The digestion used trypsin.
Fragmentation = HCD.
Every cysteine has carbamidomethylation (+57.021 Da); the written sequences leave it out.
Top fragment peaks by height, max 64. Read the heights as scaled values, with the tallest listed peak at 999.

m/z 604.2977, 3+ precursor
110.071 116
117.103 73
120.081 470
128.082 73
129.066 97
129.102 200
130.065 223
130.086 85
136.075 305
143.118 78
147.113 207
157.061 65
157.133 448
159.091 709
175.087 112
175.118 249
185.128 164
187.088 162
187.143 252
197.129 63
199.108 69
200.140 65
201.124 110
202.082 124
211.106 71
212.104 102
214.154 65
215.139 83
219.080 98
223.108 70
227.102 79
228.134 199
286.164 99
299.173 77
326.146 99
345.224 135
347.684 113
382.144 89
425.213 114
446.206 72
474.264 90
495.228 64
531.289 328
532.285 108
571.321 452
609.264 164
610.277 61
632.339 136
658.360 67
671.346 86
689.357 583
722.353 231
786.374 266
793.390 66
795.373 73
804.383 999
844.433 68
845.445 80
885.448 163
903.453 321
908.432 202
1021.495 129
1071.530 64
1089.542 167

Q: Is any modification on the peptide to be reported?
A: Yes, it bears oxidation on M4.

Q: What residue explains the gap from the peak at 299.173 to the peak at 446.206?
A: A residue mass of 147.035, that of methionine (M) with oxidation, matches the observed gap of 147.033.

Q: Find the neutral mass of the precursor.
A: That works out to 1809.871 Da: (m/z − 1.00728) × 3.

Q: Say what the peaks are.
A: 175.118 y1 +R, 345.224 y3 +GL, 474.264 y4 +E, 531.289 y5 +G, 632.339 y6 +T, 689.357 y7 +G, 804.383 y8 +D, 903.453 y9 +V, 228.134 b2 +VQ, 299.173 b3 +A, 446.206 b4 +M(+15.99), 609.264 b5 +Y, 722.353 b6 +I, 908.432 b7 +W, 671.346 y7-H2O, 786.374 y8-H2O, 885.448 y9-H2O, 1071.530 y10-H2O, 211.106 b2-NH3, 658.360 b6-CH4SO, 844.433 b7-CH4SO, 200.140 a2, 219.080 int AM(+15.99), 382.144 int AM(+15.99)Y, 495.228 int AM(+15.99)YI, 136.075 imm. Y, 159.091 imm. W

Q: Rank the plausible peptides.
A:
1. VQAM(+15.99)YIWVDGTGEGLR (confident, 99%)

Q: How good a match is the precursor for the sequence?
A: The theoretical m/z is 604.2979, which gives an error of -0.4 ppm.

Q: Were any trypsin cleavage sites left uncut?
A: No missed cleavages.

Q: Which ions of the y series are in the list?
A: y1, y3, y4, y5, y6, y7, y8 and y9.

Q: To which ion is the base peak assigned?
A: You are looking at y8 at m/z 804.383, which corresponds to the last 8 residues (DGTGEGLR), charge 1+.